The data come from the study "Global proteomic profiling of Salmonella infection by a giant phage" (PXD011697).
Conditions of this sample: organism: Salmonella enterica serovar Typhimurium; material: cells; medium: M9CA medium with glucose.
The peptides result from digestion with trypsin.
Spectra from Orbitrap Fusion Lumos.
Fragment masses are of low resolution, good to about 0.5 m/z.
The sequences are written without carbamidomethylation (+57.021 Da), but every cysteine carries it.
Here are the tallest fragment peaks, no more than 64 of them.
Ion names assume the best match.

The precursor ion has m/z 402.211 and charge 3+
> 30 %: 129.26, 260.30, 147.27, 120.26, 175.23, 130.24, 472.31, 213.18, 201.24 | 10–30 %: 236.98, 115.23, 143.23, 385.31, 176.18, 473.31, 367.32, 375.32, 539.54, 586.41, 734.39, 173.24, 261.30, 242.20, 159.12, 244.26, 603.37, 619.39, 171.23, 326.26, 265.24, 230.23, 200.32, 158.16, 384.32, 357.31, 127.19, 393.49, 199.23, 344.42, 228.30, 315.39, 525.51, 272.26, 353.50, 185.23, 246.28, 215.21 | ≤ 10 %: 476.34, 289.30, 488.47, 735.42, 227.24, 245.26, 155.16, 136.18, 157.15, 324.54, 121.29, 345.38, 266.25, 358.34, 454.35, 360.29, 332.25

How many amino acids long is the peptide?
11 residues in total.

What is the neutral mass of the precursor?
Neutral mass = 3 × (m/z − 1.00728) = 1203.611 Da.

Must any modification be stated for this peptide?
No reportable modification.

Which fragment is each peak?
115.23 (b2), 120.26 (imm. F), 129.26 (y1-H2O), 147.27 (y1), 230.23 (b3), 260.30 (y2), 357.31 (y3-H2O), 367.32 (b7^2), 375.32 (y3), 472.31 (y4), 488.47 (y8^2), 586.41 (b6), 619.39 (y5), 734.39 (y6), 735.42 (y6 iso1)

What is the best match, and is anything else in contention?
GGDIKDFPDLK
Conf.: 90%
Alternative assignments: none in contention